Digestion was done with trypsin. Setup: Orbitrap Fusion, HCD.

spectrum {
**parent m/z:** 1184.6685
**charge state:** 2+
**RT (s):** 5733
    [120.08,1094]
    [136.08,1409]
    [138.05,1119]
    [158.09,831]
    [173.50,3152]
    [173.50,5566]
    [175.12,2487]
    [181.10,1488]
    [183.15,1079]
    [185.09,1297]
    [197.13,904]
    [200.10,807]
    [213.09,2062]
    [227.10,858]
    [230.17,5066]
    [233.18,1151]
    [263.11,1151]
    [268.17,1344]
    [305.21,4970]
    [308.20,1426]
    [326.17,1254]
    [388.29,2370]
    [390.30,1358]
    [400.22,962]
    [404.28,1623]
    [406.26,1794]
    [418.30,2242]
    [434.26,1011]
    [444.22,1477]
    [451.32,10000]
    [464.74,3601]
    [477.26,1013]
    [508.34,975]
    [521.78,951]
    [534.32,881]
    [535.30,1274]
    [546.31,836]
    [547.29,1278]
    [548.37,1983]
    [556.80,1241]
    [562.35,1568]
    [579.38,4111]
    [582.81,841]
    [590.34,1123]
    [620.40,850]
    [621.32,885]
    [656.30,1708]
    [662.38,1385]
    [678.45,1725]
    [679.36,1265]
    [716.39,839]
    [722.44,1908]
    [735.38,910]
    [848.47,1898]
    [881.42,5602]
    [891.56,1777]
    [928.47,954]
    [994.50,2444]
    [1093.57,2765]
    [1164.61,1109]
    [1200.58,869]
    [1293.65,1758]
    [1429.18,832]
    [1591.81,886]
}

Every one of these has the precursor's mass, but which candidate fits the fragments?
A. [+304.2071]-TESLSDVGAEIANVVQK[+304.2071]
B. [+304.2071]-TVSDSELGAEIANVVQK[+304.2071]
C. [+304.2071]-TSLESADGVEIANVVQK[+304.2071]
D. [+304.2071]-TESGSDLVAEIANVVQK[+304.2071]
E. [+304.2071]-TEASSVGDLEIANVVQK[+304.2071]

Answer: D
The number of matched b and y ions is 10 for A, 9 for B, 8 for C, 13 for D and 9 for E.

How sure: 0.99
Annotated peaks: whole tag (305.21); b1 (406.26); y1 (451.32); b2 (535.30); y2-NH3 (562.35); y2 (579.38); y3 (678.45); b4 (679.36); b6 (881.42); y5 (891.56); b7 (994.50); b8 (1093.57); b9 (1164.61); b10 (1293.65); b13 (1591.81)